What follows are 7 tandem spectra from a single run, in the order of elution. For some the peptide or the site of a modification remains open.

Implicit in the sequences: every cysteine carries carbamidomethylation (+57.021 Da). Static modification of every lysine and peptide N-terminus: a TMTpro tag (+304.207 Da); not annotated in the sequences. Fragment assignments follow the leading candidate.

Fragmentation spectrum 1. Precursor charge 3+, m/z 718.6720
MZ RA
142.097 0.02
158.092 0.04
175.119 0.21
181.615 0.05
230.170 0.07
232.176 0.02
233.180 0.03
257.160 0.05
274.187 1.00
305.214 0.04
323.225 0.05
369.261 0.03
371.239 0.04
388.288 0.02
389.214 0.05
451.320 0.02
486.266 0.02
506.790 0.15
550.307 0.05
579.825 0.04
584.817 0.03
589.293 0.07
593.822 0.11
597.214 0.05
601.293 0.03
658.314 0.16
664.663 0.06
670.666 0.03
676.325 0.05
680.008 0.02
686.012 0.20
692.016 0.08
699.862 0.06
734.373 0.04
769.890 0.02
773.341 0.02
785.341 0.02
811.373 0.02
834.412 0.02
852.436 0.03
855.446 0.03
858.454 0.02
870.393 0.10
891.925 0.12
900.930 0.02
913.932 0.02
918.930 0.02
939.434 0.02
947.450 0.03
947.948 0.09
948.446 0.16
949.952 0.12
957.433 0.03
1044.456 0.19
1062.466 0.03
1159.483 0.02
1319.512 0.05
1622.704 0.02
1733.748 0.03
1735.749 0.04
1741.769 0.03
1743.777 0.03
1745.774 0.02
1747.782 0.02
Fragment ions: y1 at 175.12 | y2 at 274.19 | y3 at 389.21 | y5 at 589.29 | b1++ at 369.26 | b3++ at 506.79 | b4++ at 550.31 | b5++ at 593.82 | b7++ at 699.86 | y1-NH3 at 158.09 | y2-NH3 at 257.16 | y6-H3PO4 at 658.31 | y7-H3PO4 at 773.34 | y8-H3PO4 at 870.39 | y9-H3PO4 at 957.43 | y10-H3PO4 at 1044.46 | y11-H3PO4 at 1159.48 | y12-H3PO4 at 1319.51 | b5-H2O++ at 584.82 | b8-H3PO4++ at 734.37 | b9-H3PO4++ at 769.89 | b10-H2O at 1747.78 | b10-H3PO4++ at 834.41 | b11-H3PO4++ at 891.93 | precursor-H3PO4+++ at 686.01 | tag ion at 305.21
Leading candidate: KCDSSPDS(ph)AEDVR (prob. 98%)
Mods: phosphorylation on S8 | Calculated mass: 2152.9957 Da | Measured neutral mass: 2152.994 Da

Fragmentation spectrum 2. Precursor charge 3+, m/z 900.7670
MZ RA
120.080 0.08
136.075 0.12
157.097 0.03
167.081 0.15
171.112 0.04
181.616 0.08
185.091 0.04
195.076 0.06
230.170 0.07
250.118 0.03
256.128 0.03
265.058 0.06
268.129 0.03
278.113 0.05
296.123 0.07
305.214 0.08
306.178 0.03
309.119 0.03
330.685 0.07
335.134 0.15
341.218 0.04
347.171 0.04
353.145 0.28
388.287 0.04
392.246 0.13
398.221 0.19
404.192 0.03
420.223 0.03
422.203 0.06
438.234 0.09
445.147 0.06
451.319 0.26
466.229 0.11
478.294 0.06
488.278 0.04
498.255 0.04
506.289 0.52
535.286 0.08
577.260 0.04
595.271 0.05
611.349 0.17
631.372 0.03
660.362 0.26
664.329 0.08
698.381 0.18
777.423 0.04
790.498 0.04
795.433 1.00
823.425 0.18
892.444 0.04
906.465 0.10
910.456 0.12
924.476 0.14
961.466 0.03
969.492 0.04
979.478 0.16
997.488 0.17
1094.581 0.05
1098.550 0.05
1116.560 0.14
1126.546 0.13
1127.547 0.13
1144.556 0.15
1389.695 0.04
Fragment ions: y1 at 451.32 | y2 at 611.35 | y2++ at 306.18 | y3 at 698.38 | y4 at 795.43 | y4++ at 398.22 | y5 at 924.48 | y7 at 1094.58 | b1 at 392.25 | b2 at 506.29 | b4 at 660.36 | b5 at 823.43 | b6 at 910.46 | b7 at 997.49 | b8 at 1144.56 | y4-H2O at 777.42 | y5-H2O at 906.47 | b2-H2O at 488.28 | b6-H2O at 892.44 | b7-H2O at 979.48 | b8-H2O at 1126.55 | a2 at 478.29 | a7 at 969.49 | a8 at 1116.56 | int. PS-CO at 157.10 | int. PS-H2O at 167.08 | int. GL at 171.11 | int. PS at 185.09 | int. PTG at 256.13 | int. PS(ph) at 265.06 | int. PTGLE at 498.26 | immonium F at 120.08 | immonium Y at 136.08 | tag ion at 305.21 | b8-H2O isotope at 1127.55
Leading candidate: SNPGYSSFPS(ph)PTGLEPSCK (prob. 90%); or SNPGYSSFPSPT(ph)GLEPSCK (prob. 10%)
Localization is not certain.
Mods: phosphorylation on S10 | Calculated mass: 2699.2799 Da | Measured neutral mass: 2699.279 Da

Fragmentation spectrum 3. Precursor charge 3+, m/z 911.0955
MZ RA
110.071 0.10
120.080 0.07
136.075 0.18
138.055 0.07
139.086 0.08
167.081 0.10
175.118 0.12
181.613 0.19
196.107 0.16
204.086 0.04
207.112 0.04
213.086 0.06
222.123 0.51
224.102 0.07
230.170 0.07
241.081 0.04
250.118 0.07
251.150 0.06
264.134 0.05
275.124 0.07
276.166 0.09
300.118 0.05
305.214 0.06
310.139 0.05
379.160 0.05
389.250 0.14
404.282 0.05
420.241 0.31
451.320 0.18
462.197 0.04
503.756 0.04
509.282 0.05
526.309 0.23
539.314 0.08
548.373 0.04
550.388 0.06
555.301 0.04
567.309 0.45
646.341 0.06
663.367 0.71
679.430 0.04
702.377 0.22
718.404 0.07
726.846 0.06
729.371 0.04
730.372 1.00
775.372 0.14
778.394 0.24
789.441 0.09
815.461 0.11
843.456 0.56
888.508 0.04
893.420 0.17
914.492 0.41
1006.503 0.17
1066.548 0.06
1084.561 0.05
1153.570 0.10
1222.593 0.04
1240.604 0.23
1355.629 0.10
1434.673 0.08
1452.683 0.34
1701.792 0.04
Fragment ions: y1 at 175.12 | y2 at 276.17 | y3 at 389.25 | y4 at 526.31 | y5 at 663.37 | y6 at 778.39 | y7 at 893.42 | y8 at 1006.50 | y8++ at 503.76 | y9 at 1153.57 | y10 at 1240.60 | y11 at 1355.63 | y12 at 1452.68 | y12++ at 726.85 | y13++ at 775.37 | b1 at 420.24 | b2 at 567.31 | b3 at 730.37 | b4 at 843.46 | b5 at 914.49 | y4-NH3 at 509.28 | y5-NH3 at 646.34 | y10-H2O at 1222.59 | y12-H2O at 1434.67 | b7-H3PO4 at 1084.56 | a2 at 539.31 | a3 at 702.38 | a4 at 815.46 | int. PD at 213.09 | int. HL at 251.15 | int. HH at 275.12 | int. PDS at 300.12 | int. PPD at 310.14 | immonium H at 110.07 | immonium F at 120.08 | immonium Y at 136.08 | tag ion at 305.21
Leading candidate: DFYLATS(ph)PPDSFLDDHHLTR (prob. 95%); or DFYLAT(ph)SPPDSFLDDHHLTR (prob. 5%)
Localization is not certain.
Mods: phosphorylation on S7 | Calculated mass: 2730.2652 Da | Measured neutral mass: 2730.265 Da

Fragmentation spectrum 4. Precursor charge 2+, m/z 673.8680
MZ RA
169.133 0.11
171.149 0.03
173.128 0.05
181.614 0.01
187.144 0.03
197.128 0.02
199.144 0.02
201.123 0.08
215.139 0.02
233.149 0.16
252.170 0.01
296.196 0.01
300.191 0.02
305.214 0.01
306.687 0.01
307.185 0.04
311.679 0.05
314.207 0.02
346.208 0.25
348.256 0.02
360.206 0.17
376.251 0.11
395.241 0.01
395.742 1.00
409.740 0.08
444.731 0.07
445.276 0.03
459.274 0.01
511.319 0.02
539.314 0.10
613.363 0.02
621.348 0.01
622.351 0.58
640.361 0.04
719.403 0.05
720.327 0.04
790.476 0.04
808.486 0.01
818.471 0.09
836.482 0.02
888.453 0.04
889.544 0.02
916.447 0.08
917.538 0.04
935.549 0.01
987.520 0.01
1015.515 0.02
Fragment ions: y2 at 233.15 | b1 at 376.25 | b2 at 539.31 | b3 at 720.33 | b5 at 916.45 | b6 at 1015.52 | y2-H2O at 215.14 | y3-H2O at 314.21 | b3-H3PO4 at 622.35 | b4-H3PO4 at 719.40 | b5-H3PO4 at 818.47 | b6-H3PO4 at 917.54 | a1 at 348.26 | a2 at 511.32 | a5 at 888.45 | a6 at 987.52 | int. PVV at 296.20 | int. VVT at 300.19 | tag ion at 305.21
Leading candidate: AYT(ph)PVVVTL (prob. 99%)
Mods: phosphorylation on T3 | Calculated mass: 1345.7219 Da | Measured neutral mass: 1345.721 Da

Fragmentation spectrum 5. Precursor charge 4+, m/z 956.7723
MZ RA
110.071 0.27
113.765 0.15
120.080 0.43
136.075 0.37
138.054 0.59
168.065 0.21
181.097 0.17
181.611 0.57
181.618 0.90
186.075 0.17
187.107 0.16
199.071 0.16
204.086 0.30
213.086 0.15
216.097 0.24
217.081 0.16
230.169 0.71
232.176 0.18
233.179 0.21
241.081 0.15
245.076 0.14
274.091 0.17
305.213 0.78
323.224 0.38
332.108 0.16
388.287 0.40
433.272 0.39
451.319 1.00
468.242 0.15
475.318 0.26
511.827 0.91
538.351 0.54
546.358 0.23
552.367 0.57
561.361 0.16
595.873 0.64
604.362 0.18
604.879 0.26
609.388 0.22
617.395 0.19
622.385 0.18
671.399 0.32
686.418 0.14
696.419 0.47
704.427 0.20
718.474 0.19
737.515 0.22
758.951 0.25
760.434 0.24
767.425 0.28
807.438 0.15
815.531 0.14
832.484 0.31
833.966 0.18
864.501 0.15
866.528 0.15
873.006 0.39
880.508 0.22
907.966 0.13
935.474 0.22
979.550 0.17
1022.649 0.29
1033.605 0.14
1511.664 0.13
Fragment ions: y1 at 451.32 | y2 at 552.37 | y8++ at 760.43 | y9++ at 833.97 | b1 at 737.52 | b4 at 1022.65 | b4++ at 511.83 | b5++ at 561.36 | b6-H3PO4++ at 595.87 | b9-H3PO4++ at 758.95 | b11-H3PO4++ at 873.01 | immonium F at 120.08 | tag ion at 305.21
Leading candidate: KLGDVS(ph)PTQIDVSQFGSFKEDTK via the M+1 peak (prob. 85%)
Mods: phosphorylation on S6 | Calculated mass: 3822.0599 Da | Measured neutral mass: 3823.060 Da (M+1 peak)

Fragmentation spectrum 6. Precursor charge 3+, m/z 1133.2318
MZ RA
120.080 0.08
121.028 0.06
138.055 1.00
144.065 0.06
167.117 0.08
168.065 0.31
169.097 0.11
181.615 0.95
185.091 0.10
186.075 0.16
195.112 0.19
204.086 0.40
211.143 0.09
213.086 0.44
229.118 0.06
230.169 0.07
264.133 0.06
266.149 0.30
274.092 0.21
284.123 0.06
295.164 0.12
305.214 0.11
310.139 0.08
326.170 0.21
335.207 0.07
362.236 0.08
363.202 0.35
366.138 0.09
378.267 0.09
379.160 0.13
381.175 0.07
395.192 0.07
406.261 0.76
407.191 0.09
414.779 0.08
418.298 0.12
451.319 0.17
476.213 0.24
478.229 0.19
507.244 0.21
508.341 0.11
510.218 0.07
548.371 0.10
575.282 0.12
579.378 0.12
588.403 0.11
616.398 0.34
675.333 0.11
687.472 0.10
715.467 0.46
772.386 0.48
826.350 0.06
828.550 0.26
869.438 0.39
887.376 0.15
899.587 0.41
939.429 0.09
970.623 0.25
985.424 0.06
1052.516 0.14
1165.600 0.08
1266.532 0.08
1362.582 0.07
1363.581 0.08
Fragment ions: y2 at 295.16 | y4 at 507.24 | y6 at 675.33 | y7 at 772.39 | y8 at 869.44 | b1 at 406.26 | b3 at 616.40 | b4 at 715.47 | b5 at 828.55 | b6 at 899.59 | b7 at 970.62 | a1 at 378.27 | a3 at 588.40 | a4 at 687.47 | int. APP at 266.15 | int. APD at 284.12 | int. PPD at 310.14 | int. PDL at 326.17 | int. APPP at 363.20 | int. PAPD at 381.18 | int. PPAE at 395.19 | int. PPPD at 407.19 | int. PPAPD at 478.23 | int. PPAED at 510.22 | int. PPPAPD at 575.28 | tag ion at 305.21
Leading candidate: TPLVLAAPPPDS(ph)PPAEDVYDVPPPAPDLY (prob. 70%); or TPLVLAAPPPDSPPAEDVY(ph)DVPPPAPDLY (prob. 15%)
Localization is not certain.
Measured neutral mass: 3396.674 Da

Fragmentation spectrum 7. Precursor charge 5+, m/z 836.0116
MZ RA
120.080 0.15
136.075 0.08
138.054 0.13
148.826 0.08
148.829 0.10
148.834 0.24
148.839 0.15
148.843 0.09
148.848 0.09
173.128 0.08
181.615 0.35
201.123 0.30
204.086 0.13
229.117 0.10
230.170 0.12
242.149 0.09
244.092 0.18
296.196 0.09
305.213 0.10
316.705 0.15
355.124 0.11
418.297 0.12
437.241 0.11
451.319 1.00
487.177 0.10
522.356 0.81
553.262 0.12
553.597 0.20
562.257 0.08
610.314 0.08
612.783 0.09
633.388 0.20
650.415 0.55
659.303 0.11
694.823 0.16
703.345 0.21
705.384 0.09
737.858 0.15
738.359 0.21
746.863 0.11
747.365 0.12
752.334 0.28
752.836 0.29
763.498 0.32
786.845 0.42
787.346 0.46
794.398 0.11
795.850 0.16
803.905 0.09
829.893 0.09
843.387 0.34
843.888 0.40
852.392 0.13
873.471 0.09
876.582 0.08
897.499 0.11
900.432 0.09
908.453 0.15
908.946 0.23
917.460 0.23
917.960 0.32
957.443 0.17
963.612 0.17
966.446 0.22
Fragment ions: y1 at 451.32 | y2 at 522.36 | y3 at 650.42 | y4 at 763.50 | y5 at 876.58 | y6 at 963.61 | b9++ at 659.30 | b10++ at 694.82 | b11++ at 752.33 | b12++ at 795.85 | b13++ at 852.39 | b15++ at 966.45 | y3-NH3 at 633.39 | b5-H3PO4 at 873.47 | b5-H3PO4++ at 437.24 | b9-H3PO4++ at 610.31 | b11-H3PO4++ at 703.35 | b12-H3PO4++ at 746.86 | b12-H2O++ at 786.85 | b13-H2O++ at 843.39 | b15-H3PO4++ at 917.46 | b15-H2O++ at 957.44 | int. SL-CO at 173.13 | int. SL at 201.12 | int. LD at 229.12 | int. LQ at 242.15 | int. DQ at 244.09 | int. DQQD at 487.18 | tag ion at 305.21 | b12-H3PO4++ isotope at 747.37 | b11++ isotope at 752.84 | b12-H2O++ isotope at 787.35 | b13-H2O++ isotope at 843.89 | b15-H3PO4++ isotope at 917.96
Leading candidate: DRLS(ph)DSTTGADSLLDISS(ph)EADQQDLLSLLQAK via the M+2 peak (prob. 40%); or DRLS(ph)DSTTGADSLLDIS(ph)SEADQQDLLSLLQAK via the M+2 peak (prob. 30%)
Localization is not certain.
Measured neutral mass: 4175.022 Da (M+2 peak)

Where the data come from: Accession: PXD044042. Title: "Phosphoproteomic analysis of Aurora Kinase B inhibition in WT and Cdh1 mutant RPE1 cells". Taxon: Homo sapiens. Conditions of this sample: strain: RPE1; material: cells; tmt mix: wild type and Cdh1 mutant, barasertib and untreated. Protease: trypsin. For these measurements the instrument was Orbitrap Eclipse and fragmentation was done by HCD.